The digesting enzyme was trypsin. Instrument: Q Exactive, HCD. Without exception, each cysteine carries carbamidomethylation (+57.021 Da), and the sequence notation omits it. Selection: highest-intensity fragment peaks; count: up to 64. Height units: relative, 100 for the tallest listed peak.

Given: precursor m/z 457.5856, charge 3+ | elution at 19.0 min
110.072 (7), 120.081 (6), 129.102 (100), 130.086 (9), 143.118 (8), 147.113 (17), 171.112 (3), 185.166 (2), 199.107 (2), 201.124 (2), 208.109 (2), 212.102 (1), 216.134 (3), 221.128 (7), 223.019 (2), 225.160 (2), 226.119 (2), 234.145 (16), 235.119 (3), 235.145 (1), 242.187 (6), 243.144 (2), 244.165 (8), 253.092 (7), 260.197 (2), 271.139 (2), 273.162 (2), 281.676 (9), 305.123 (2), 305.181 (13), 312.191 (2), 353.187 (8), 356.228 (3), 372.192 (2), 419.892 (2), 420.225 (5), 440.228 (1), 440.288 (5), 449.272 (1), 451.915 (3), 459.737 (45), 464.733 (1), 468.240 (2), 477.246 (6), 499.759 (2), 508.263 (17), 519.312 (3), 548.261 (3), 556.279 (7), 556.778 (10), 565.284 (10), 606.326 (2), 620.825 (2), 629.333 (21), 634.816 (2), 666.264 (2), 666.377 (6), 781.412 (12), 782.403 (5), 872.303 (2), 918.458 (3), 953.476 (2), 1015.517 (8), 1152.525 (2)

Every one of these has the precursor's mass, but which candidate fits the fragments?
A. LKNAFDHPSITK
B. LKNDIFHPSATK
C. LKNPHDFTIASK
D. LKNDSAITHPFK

(C)
The number of matched b and y ions is 7 for A, 7 for B, 17 for C and 7 for D.

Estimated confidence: 99%
Annotated peaks:
| m/z | ion |
|---|---|
| 110.072 | immonium H |
| 120.081 | immonium F |
| 129.102 | y1-18 |
| 130.086 | y1-17 |
| 147.113 | y1 |
| 201.124 | y4-17^2 |
| 212.102 | int NP |
| 216.134 | y2-18 |
| 225.160 | b2-17 |
| 234.145 | y2 |
| 235.119 | int PH |
| 242.187 | b2 |
| 243.144 | int KN |
| 253.092 | int HD |
| 305.181 | y3 |
| 353.187 | b6^2 |
| 356.228 | b3 |
| 419.892 | y11^3 |
| 451.915 | precursor-17^3 |
| 459.737 | y8^2 |
| 468.240 | b8-18^2 |
| 477.246 | b8^2 |
| 508.263 | y9^2 |
| 519.312 | y5 |
| 556.279 | y10-18^2 |
| 556.778 | y10-18^2 13C |
| 565.284 | y10^2 |
| 620.825 | y11-17^2 |
| 629.333 | y11^2 |
| 666.377 | y6 |
| 781.412 | y7 |
| 918.458 | y8 |
| 953.476 | b8 |
| 1015.517 | y9 |